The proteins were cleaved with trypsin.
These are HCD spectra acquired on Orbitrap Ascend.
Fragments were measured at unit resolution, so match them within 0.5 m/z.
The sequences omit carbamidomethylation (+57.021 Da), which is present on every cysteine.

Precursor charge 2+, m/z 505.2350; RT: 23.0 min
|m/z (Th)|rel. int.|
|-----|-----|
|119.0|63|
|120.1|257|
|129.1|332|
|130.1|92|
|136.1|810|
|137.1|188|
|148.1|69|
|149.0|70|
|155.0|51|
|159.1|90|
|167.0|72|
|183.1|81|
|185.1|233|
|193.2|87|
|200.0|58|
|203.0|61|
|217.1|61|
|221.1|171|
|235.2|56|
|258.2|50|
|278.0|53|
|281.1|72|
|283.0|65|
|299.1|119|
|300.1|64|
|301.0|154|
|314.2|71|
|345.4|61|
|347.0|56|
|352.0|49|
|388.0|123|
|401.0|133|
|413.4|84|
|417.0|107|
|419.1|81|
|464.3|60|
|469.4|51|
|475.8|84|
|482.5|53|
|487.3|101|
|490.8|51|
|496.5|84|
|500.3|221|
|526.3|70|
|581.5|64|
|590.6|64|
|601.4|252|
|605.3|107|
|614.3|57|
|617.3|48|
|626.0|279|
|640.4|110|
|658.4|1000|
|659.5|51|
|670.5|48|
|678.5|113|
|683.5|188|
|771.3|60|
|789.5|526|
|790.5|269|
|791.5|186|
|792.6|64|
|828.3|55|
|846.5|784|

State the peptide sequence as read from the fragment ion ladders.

For the precursor at m/z 505.2350 in charge state 2+, the neutral mass is 1008.455 Da.

The y series goes from the C-terminus, and its starting value is water plus a proton (19.018):
y? 185.1: +166.1 = a gap, not read here
y? 314.2: +129.1 = E
y? 413.4: +99.2 = V
y? 500.3: +86.9 = S
y? 601.4: +101.1 = T
y? 658.4: +57.0 = G
y? 789.5: +131.1 = M
y? 846.5: +57.0 = G
Going from the last y ion to the whole peptide (MH+): 163.0 = Y

From these steps alone: YGMGTSVE[166.1 Da].

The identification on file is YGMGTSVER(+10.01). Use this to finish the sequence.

- R(+10.01): calculated 166.109, observed 166.1
Whole peptide: calculated 1008.457 Da, measured 1008.455.

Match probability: 99%
Peak assignments:
mz,ion
185.1,y1
193.2,a2
203.0,b2-H2O
221.1,b2
314.2,y2
413.4,y3
496.5,parent-H2O(2+)
500.3,y4
601.4,y5
640.4,y6-H2O
658.4,y6
659.5,y6 M+1
771.3,y7-H2O
789.5,y7
790.5,y7 M+1
846.5,y8